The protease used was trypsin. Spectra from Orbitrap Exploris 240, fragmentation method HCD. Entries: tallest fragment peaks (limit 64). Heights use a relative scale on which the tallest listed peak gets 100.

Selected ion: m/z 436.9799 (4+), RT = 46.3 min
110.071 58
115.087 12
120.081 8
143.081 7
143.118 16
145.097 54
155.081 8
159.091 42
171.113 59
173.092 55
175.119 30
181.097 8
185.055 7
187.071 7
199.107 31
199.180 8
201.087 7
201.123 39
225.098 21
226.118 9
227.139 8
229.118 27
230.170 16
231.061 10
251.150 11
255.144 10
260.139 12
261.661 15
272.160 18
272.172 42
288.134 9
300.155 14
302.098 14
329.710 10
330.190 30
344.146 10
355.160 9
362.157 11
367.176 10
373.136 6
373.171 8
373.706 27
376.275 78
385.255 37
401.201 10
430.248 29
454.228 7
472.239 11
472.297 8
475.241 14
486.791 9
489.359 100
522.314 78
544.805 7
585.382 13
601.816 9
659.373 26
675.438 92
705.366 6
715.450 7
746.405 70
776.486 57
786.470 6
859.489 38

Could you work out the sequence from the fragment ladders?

Neutral precursor mass: 1743.890 Da, from m/z 436.9799 at charge 4+.

y ladder as read from the C-terminus, with water plus a proton (19.018) as the base:
y1 175.119: +156.101 = R
y2 272.172: +97.053 = P
y3 385.255: +113.083 = L/I
y4 522.314: +137.059 = H
y5 659.373: +137.059 = H
y6 746.405: +87.032 = S
y7 859.489: +113.084 = L/I
From the last y ion to the whole peptide (MH+): 885.41 = a gap (residues unknown)

b series, N-terminal end first, starting from the mass of a proton (1.007):
b2 173.092: +172.085 = a mass that would fit A + T
b3 272.160: +99.068 = V
b4 401.201: +129.041 = E
b5 472.239: +71.038 = A

Between the cleavages of b 472.239 and y 859.489, by the precursor mass: 414.18 = a gap (residues unknown)

The steps fix [172.085]VEA[414.18]LSHHLPR, where a mass stands for residues that they leave open. L = Leu or Ile.

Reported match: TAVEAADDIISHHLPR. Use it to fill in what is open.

172.085: TA, 172.085 by calculation
414.18: ADDI, 414.175 by calculation
Its calculated mass is 1743.890 Da, and the precursor gives 1743.890.

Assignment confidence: 0.99
Peak annotations: 522.314 is y4, 746.405 is y6, 171.113 is internal-AV, 110.071 is imm H, 173.092 is b2, 145.097 is a2, 272.172 is y2, 201.123 is internal-IS, 859.489 is y7, 385.255 is y3, 330.190 is y5++, 175.119 is y1, 430.248 is y7++, 373.706 is y6++, 229.118 is internal-VE, 659.373 is y5, 225.098 is internal-SH, 272.160 is b3, 143.118 is internal-AV-CO, 261.661 is y4++, 300.155 is internal-AVE, 475.241 is internal-ISHH, 302.098 is internal-ADD, 115.087 is internal-AA-CO, 251.150 is internal-HL, 362.157 is internal-SHH, 472.239 is b5, 255.144 is y2-NH3, 344.146 is internal-DDI, 401.201 is b4, 231.061 is internal-DD, 486.791 is y8++, 601.816 is y10++, 155.081 is b2-H2O, 201.087 is internal-EA, 143.081 is internal-AA, 187.071 is internal-AD, 373.136 is internal-AADD